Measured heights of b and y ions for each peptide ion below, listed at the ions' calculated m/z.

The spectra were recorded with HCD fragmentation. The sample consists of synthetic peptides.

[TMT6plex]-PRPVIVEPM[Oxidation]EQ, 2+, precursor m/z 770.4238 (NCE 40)
147.076 420 y1
276.119 70 y2
396.768 360 b5++
446.303 310 b6++
483.324 280 b2
510.824 799 b7++
520.207 180 y4
559.350 450 b8++
632.868 90 b9++
679.445 170 b4
792.529 420 b5
891.598 280 b6
1020.640 999 b7

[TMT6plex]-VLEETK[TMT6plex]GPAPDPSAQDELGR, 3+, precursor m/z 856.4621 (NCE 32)
175.119 30 y1
232.140 10 y2
329.239 80 b1
345.224 50 y3
442.323 30 b2
474.267 100 y4
486.741 10 y9++
571.365 40 b3
579.860 110 b6++
592.781 10 y11++
608.371 100 b7++
656.897 30 b8++
692.416 260 b9++
700.408 30 b4
788.390 10 y7
798.456 999 b11++
801.456 20 b5
883.965 20 y15++
890.498 20 b13++
926.017 20 b14++
934.489 50 y16++
972.474 689 y9
990.046 10 b15++
999.010 40 y17++
1047.560 90 b16++
1063.532 30 y18++
1087.501 10 y10
1112.081 50 b17++
1120.074 80 y19++
1168.623 10 b18++
1184.554 90 y11
1197.134 30 b19++
1215.735 10 b7
1255.591 10 y12
1352.644 30 y13
1383.825 10 b9
1409.666 40 y14

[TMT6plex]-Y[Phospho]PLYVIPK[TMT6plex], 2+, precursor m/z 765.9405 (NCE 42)
376.276 230 y1
473.200 360 b1
473.328 999 y2
570.253 30 b2
586.413 80 y3
683.337 100 b3
685.481 20 y4
846.400 160 b4
848.544 20 y5
945.468 100 b5
1058.552 40 b6

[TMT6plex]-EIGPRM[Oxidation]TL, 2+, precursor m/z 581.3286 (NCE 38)
132.102 130 y1
233.150 310 y2
359.213 939 b1
391.740 999 b5++
465.257 90 b6++
472.297 549 b2
515.781 110 b7++
529.318 809 b3
626.371 410 b4
633.339 40 y5
690.360 90 y6
803.444 100 y7

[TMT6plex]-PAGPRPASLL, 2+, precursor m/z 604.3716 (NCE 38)
132.102 174 y1
245.186 222 y2
327.223 63 b1
354.721 999 b5++
398.260 634 b2
438.766 190 b7++
455.282 539 b3
482.282 602 b8++
500.308 301 y5
538.824 634 b9++
708.435 159 b5
753.462 301 y7
810.483 491 y8
881.520 380 y9
1076.641 79 b9

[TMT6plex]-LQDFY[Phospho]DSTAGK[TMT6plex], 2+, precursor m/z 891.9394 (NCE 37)
343.254 669 b1
376.276 490 y1
433.297 559 y2
471.313 450 b2
504.334 330 y3
586.340 999 b3
605.382 170 y4
692.414 609 y5
733.408 170 b4
807.441 160 y6
976.438 60 b5
1050.471 70 y7
1091.465 240 b6
1178.497 30 b7
1197.539 160 y8
1279.545 20 b8
1312.566 70 y9
1350.582 20 b9
1407.603 40 b10

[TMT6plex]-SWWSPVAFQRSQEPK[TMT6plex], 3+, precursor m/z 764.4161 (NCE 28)
317.202 549 b1
376.276 210 y1
473.328 999 y2
503.282 380 b2
602.371 110 y3
624.849 30 y8++
660.367 50 y9++
689.361 310 b3
730.430 90 y4
737.893 40 b10++
776.393 400 b4
801.944 170 y12++
817.462 240 y5
894.983 130 y13++
909.960 110 b13++
972.514 140 b6
988.023 60 y14++
1043.551 160 b7
1190.620 50 b8
1318.678 30 b9
1515.848 40 y11
1602.880 40 y12
1818.912 40 b13

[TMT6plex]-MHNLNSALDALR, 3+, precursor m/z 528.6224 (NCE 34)
175.119 80 y1
249.638 170 b2++
288.203 20 y2
294.179 10 y5++
306.660 999 b3++
359.240 240 y3
361.211 100 b1
363.202 230 b4++
420.223 180 b5++
463.739 90 b6++
474.267 210 y4
498.270 340 b2
587.351 250 y5
612.313 180 b3
613.313 70 b9++
658.388 160 y6
725.397 40 b4
745.420 250 y7
839.440 10 b5
859.463 270 y8
972.547 30 y9

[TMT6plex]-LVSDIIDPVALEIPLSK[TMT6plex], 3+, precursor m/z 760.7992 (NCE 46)
337.226 10 y4++
343.254 230 b1
376.276 240 y1
442.323 150 b2
463.308 420 y2
529.355 70 b3
576.392 160 y3
644.382 999 b4
673.445 659 y4
757.466 619 b5
786.529 40 y5
870.550 190 b6
915.571 10 y6
985.577 899 b7
1082.630 20 b8
1181.698 20 b9
1252.735 10 b10

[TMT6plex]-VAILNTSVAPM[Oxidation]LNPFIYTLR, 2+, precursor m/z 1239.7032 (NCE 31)
175.119 150 y1
329.239 350 b1
389.251 50 y3
400.276 500 b2
513.360 699 b3
552.314 150 y4
626.444 500 b4
740.487 350 b5
841.534 300 b6
909.519 300 y7
928.567 300 b7
1023.562 150 y8
1027.635 400 b8
1098.672 999 b9
1136.646 100 y9
1380.734 350 y11
1451.771 250 y12
1569.887 50 b13
1637.872 100 y14
1738.920 50 y15
1852.963 50 y16
1966.047 50 y17

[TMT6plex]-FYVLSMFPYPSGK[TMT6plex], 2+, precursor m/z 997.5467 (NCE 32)
376.276 80 y1
377.239 260 b1
433.297 110 y2
520.329 30 y3
540.302 390 b2
617.382 809 y4
639.370 490 b3
752.454 380 b4
780.445 100 y5
839.486 380 b5
877.498 999 y6
970.527 290 b6
1024.567 350 y7
1117.595 450 b7
1155.607 120 y8
1214.648 10 b8
1242.639 240 y9
1355.723 160 y10
1377.711 80 b9
1454.792 60 y11
1617.855 50 y12
1618.818 30 b12

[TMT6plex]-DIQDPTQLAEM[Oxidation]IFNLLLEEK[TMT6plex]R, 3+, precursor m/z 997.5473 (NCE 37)
175.119 160 y1
266.692 70 y2++
331.213 50 y3++
345.197 340 b1
452.277 20 y5++
458.281 200 b2
508.819 20 y6++
532.377 100 y2
565.361 20 y7++
586.340 230 b3
622.382 20 y8++
661.419 70 y3
695.916 40 y9++
701.367 999 b4
752.458 60 y10++
790.462 50 y4
890.497 30 y12++
899.467 140 b6
903.546 110 y5
1016.630 150 y6
1027.526 210 b7
1129.714 100 y7
1140.610 80 b8
1211.647 70 b9
1243.757 120 y8
1340.690 60 b10
1390.826 180 y9